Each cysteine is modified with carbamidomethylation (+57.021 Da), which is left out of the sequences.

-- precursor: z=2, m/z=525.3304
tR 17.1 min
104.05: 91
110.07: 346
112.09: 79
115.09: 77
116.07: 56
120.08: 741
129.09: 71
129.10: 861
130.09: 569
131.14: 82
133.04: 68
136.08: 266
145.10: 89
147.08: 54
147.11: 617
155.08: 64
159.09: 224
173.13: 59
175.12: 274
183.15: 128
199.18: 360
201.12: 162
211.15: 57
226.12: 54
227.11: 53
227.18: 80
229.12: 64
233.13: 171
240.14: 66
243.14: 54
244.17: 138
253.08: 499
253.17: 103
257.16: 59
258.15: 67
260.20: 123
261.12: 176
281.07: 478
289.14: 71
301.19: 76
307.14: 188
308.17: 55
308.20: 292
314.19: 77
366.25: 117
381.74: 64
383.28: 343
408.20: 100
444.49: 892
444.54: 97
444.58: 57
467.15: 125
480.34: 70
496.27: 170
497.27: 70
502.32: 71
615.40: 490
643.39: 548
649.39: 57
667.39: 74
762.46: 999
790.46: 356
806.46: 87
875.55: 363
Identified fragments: R-NH3 immonium (112.09); F immonium (120.08); y1-H2O (129.10); y1-NH3 (130.09); Y immonium (136.08); y1 (147.11); a2 (199.18); b2 (227.18); y2 (260.20); b3-NH3 (366.25); b3 (383.28); b4 (480.34); a5 (615.40); b5 (643.39); y5 (667.39); a6 (762.46); b6 (790.46); y6-NH3 (806.46)
Suggested sequence: IIRPYFLK
Est. probability: 0.98
Not ruled out: nothing close
Chemical formula: C53H84N12O10
Monoisotopic mass: 1048.6433 Da
Error: +2.8 ppm
Share of listed intensity explained: 50%
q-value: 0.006
Precursor neutral mass: 1048.646 Da
Order taken from the database: none

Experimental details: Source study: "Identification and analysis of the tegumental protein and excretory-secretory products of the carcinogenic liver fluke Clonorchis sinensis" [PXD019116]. Organisms in this study: Rattus norvegicus and Clonorchis sinensis. Proteome characterisation of adult Clonorchis sinensis liver flukes, a carcinogenic parasite, to find excretory-secretory products, tegument proteins and outer surface proteins. Three fractions were each analysed once: 6-h culture supernatant, sequentially extracted tegument, and surface-biotinylated proteins purified by streptavidin. The sample: time: adult stage. Peptides were generated by digestion with trypsin. What were the spectra measured on? LTQ Orbitrap Elite.